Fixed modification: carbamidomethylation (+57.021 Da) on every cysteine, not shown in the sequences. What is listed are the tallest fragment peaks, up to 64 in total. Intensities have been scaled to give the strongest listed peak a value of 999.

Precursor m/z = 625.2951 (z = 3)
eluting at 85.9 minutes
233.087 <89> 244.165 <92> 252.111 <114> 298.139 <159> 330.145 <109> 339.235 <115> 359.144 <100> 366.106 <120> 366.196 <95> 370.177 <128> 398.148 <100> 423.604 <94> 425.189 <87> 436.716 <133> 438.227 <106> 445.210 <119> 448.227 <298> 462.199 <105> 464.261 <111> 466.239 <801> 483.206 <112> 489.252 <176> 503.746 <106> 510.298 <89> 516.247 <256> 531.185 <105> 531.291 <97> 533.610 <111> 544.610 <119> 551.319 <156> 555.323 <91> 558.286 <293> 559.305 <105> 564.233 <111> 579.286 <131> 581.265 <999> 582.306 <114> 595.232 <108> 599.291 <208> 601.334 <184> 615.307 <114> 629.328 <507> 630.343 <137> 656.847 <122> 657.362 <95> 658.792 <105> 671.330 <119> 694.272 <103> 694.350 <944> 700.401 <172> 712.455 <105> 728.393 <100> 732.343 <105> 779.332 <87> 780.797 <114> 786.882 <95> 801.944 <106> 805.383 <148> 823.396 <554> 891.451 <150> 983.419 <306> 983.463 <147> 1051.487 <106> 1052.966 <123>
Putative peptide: APEAFLVYCEIDSFGR
How sure: firm, 99%
Other candidates: -
Precursor mass error: -4.4 ppm | Bonds covered: 9 of 15 | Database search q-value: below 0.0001 | Stretches of unproven order: A1-E3, A4-F5, S13-R16
Annotated peaks: 298.139 is b3 | 445.210 is PEAF internal | 448.227 is y4-18 | 466.239 is y4 | 483.206 is y8-18(2+) | 516.247 is b5 | 558.286 is PEAFL internal | 564.233 is y5-17 | 581.265 is y5 | 601.334 is a6 | 629.328 is b6 | 657.362 is PEAFLV internal | 694.350 is y6 | 700.401 is a7 | 728.393 is b7 | 805.383 is y7-18 | 823.396 is y7 | 891.451 is b8 | 983.419 is y8 | 1051.487 is b9

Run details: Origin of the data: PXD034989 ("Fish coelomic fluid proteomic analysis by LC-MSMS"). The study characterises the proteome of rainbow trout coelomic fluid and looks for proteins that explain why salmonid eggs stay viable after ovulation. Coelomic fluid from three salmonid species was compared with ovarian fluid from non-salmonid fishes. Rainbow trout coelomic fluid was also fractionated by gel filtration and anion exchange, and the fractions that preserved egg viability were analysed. Digestion was done with trypsin. The experiment used timsTOF Pro as its mass spectrometer.